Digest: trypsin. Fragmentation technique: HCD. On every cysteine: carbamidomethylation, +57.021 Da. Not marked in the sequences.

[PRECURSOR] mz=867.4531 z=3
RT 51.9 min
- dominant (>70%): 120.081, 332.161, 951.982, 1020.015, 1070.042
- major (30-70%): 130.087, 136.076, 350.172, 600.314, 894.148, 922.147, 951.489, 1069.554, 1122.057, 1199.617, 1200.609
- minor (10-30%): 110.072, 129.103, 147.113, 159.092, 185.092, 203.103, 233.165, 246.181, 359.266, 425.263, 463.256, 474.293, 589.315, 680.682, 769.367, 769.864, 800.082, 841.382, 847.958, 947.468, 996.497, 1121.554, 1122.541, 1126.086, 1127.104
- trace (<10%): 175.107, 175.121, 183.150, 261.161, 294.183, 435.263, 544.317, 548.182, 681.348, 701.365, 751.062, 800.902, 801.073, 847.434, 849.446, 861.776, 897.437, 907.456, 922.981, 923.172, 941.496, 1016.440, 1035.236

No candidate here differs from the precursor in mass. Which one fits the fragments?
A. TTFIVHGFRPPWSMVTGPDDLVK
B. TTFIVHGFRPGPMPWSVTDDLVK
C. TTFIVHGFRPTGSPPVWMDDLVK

C

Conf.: 0.99
Assigned peaks:
- 1020.015: y18^2+
- 332.161: b3-18
- 120.081: imm F
- 951.489: y17^2+
- 350.172: b3
- 1069.554: y19^2+
- 1122.057: b20^2+ 13C
- 600.314: y10^2+
- 130.087: y1-17
- 1199.617: y10
- 147.113: y1
- 463.256: b4
- 129.103: y1-18
- 110.072: imm H
- 1126.086: y20^2+
- 203.103: b2
- 233.165: int FI-28
- 159.092: imm W
- 1121.554: b20^2+
- 359.266: y3
- 800.082: y21^3+
- 847.958: b16^2+
- 185.092: b2-18
- 246.181: y2
- 589.315: y5
- 474.293: y4
- 294.183: int PPV
- 261.161: int FI
- 175.107: a2
- 701.365: b13^2+
- 849.446: y15^2+
- 435.263: a4
- 548.182: int WMDD
- 544.317: b5-18
- 861.776: p-17^3+
- 751.062: y20^3+
- 922.981: y16^2+